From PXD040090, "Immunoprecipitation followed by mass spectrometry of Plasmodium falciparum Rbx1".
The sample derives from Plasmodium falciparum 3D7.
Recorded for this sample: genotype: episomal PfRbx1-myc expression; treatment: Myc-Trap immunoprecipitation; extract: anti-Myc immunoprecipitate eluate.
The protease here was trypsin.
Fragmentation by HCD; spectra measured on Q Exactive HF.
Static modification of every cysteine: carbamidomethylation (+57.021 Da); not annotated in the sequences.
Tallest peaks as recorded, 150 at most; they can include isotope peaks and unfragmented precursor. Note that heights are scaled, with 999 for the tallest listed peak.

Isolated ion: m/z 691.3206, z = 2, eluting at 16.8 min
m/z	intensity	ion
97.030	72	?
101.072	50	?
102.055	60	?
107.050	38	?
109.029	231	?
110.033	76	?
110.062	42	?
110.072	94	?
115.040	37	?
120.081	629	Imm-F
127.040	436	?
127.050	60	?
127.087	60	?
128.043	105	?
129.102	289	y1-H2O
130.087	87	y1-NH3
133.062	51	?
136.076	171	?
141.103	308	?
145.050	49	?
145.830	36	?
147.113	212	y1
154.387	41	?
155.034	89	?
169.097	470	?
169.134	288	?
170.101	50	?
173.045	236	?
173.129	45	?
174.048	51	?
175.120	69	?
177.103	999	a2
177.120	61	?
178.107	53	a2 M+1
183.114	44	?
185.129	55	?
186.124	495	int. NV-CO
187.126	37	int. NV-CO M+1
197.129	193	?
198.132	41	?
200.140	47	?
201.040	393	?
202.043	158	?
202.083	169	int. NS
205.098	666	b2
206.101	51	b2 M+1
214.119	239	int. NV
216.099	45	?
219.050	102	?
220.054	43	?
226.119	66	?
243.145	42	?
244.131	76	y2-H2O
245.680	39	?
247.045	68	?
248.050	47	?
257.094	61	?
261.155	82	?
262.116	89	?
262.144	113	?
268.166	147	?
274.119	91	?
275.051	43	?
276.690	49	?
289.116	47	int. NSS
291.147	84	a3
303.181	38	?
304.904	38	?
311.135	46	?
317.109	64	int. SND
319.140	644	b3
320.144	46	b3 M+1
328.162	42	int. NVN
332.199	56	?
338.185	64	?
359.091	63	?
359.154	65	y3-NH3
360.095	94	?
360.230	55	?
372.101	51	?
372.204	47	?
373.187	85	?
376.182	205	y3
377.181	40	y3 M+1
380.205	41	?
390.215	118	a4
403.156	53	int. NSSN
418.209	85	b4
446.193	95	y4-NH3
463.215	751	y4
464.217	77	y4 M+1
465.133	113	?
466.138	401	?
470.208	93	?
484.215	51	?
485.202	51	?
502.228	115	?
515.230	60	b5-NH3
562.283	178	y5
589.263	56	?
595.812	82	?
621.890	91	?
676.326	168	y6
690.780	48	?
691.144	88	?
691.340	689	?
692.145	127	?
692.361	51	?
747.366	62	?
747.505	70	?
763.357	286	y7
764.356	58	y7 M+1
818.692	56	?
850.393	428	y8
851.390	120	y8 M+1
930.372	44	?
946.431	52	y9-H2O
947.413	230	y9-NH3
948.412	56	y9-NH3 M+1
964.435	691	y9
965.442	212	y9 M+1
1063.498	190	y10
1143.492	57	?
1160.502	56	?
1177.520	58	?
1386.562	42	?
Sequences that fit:
1. GFNVNSSNVSNDK | 0.99
Elemental formula: C56H88N18O23 | Calculated mass: 1380.6270 Da | Error: -0.2 ppm | Share of listed intensity explained: 52% | Bonds covered: 10 of 12 | Protein match: Nucleoporin NUP313, putative (PF3D7_1446500, Q8IL08) | Taxon: Plasmodium falciparum | Stretches of unproven order: G1-F2, N11-D12